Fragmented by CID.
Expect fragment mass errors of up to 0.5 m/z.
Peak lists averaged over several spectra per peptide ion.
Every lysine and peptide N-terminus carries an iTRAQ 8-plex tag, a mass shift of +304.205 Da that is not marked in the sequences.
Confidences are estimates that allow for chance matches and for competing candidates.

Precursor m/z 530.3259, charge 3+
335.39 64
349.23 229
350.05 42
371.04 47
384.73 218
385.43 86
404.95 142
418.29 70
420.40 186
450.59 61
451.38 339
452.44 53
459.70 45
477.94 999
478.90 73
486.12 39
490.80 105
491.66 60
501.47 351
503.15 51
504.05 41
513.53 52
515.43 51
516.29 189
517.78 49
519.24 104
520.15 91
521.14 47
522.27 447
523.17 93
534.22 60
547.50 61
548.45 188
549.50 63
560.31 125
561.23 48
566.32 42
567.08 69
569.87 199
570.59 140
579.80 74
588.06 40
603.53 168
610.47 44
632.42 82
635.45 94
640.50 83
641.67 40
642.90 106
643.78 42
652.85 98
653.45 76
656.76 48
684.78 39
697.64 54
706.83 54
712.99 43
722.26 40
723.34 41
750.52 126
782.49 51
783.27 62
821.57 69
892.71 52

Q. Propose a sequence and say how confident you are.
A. IAAHAADLAK, 99%

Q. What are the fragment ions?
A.
b4^2 349.23
b5^2 384.73
b1 418.29
b6^2 420.40
y1 451.38
y1 13C 452.44
b7^2 477.94
y7^2 515.43
y2 522.27
y2 13C 523.17
b3 560.31
b3 13C 561.23
b9^2 569.87
y3 635.45
y4 750.52

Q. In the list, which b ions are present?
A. b1, b3, b4, b5, b6, b7 and b9.